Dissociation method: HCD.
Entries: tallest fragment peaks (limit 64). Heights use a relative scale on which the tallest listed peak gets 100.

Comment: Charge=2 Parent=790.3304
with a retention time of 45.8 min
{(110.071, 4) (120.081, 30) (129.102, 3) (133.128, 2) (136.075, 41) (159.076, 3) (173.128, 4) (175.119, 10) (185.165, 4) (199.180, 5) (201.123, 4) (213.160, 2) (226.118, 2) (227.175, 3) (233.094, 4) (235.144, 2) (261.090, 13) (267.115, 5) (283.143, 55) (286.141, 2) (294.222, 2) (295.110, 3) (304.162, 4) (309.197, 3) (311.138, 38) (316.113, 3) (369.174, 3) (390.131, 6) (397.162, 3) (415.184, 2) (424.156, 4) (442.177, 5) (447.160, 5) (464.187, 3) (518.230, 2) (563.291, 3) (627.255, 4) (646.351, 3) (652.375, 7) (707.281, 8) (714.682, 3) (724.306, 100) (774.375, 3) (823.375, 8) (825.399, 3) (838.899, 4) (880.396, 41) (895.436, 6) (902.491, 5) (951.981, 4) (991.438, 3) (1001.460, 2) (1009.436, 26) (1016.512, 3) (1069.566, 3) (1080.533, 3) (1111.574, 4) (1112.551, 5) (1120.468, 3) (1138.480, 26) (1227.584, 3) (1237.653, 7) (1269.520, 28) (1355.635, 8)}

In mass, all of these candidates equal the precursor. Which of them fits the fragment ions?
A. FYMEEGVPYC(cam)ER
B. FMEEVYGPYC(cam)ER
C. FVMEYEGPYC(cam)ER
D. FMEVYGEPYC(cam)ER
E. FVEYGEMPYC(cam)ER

Answer: A
Ion matches (b and y): 12 for A, 5 for B, 5 for C, 5 for D and 5 for E.

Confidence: 0.99
Peak assignments: 724.306 [y5+], 283.143 [a2+], 136.075 [Y immonium], 880.396 [y7+], 311.138 [b2+], 120.081 [F immonium], 1269.520 [y10+], 1009.436 [y8+], 1138.480 [y9+], 261.090 [internal ME], 175.119 [y1+], 707.281 [y5-NH3+], 823.375 [y6+], 390.131 [internal MEE], 442.177 [b3+], 447.160 [y3-NH3+], 267.115 [internal YM-CO], 233.094 [internal ME-CO], 424.156 [internal YME], 627.255 [y4+], 304.162 [y2+], 1120.468 [y9-H2O+], 316.113 [internal EEG], 295.110 [internal YM], 464.187 [y3+], 286.141 [internal EGV], 415.184 [internal EEGV]